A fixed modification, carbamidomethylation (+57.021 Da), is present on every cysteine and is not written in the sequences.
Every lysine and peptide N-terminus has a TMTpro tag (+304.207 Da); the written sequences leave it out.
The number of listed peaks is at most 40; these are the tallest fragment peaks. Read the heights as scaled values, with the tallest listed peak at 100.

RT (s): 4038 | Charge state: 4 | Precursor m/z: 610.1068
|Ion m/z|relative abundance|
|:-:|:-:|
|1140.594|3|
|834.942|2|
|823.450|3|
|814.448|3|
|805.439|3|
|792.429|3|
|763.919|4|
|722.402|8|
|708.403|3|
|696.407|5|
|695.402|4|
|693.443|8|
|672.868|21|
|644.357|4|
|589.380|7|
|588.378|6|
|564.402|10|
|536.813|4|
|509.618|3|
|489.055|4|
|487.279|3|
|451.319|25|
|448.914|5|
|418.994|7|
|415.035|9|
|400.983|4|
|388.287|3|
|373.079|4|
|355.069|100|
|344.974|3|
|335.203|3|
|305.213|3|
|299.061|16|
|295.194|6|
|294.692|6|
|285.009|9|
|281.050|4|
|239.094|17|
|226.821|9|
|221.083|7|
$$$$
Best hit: RLDHFVSQGVTTVEIK 99%
Formula: C97[13C]14H183N25[15N]4O31
Precursor mass error: -0.2 ppm
Bond coverage: 9 of 15
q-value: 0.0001
Source protein: Imidazolonepropionase (hutI, Q6MJP9)
Position in protein: 145-160
Protein's organism: Bdellovibrio bacteriovorus
Observed mass: 2436.398 Da
Residues whose order the peaks leave open: R1-F5, S7-Q8
Matched peaks: 305.213 (cleaved tag) | 448.914 (b9^3+) | 451.319 (y1) | 487.279 (b5^2+) | 536.813 (b6^2+) | 564.402 (y2) | 644.357 (b8^2+) | 672.868 (b9^2+) | 693.443 (y3) | 722.402 (b10^2+) | 763.919 (b11-H2O^2+) | 814.448 (b12-H2O^2+) | 823.450 (b12^2+)

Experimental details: Sample: Bdellovibrio bacteriovorus HD100. The sample: strain: HD100 and K-12 MG1655; material: cell pellet; genotype: wild type; medium: Ca/HEPES buffer. The proteins were cleaved with trypsin. Instrument used: Orbitrap Fusion Lumos.